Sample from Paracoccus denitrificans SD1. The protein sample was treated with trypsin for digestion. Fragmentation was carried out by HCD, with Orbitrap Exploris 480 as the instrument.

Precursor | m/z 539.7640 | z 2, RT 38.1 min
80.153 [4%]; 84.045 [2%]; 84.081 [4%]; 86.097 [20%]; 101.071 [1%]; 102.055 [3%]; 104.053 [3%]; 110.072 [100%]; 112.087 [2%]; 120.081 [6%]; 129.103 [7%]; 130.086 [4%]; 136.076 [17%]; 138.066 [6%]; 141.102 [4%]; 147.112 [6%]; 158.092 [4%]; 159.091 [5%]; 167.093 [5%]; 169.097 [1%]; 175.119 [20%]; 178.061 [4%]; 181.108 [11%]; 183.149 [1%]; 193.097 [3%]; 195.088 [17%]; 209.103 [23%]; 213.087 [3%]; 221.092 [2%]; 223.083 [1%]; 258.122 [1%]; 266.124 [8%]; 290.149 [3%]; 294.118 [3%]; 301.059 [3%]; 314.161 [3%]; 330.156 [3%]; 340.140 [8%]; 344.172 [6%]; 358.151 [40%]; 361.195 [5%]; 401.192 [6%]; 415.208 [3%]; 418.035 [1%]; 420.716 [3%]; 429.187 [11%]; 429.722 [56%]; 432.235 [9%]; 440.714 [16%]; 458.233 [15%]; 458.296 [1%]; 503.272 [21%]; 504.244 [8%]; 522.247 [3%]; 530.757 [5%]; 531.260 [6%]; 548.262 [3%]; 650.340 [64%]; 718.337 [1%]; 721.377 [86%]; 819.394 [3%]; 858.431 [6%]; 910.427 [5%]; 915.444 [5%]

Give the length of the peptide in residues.
Residue count: 9.

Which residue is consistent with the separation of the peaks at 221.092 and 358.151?
The gap amounts to 137.059; the matching residue is histidine (H) at residue mass 137.059.

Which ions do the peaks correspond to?
y1 +R = 175.119 | y2 +W = 361.195 | y3 +A = 432.235 | y4 +A = 503.272 | y5 +F = 650.340 | y6 +A = 721.377 | y7 +H = 858.431 | y7^2+ = 429.722 | y8^2+ +G = 458.233 | b2 +YG = 221.092 | b3 +H = 358.151 | b4 +A = 429.187 | b7 +FAA = 718.337 | y1-NH3 = 158.092 | y2-NH3 = 344.172 | y3-NH3 = 415.208 | b3-H2O = 340.140 | a2 = 193.097 | a3 = 330.156 | a4 = 401.192 | p-H2O^2+ = 530.757 | int GH-CO = 167.093 | int HA-CO = 181.108 | int GH = 195.088 | int HA = 209.103 | int AW = 258.122 | int GHA = 266.124 | int AFA = 290.149 | H immonium = 110.072 | R-NH3 immonium = 112.087 | F immonium = 120.081 | Y immonium = 136.076 | W immonium = 159.091 | p-H2O^2+ isotope = 531.260

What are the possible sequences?
YGHAFAAWR
Conf.: 99%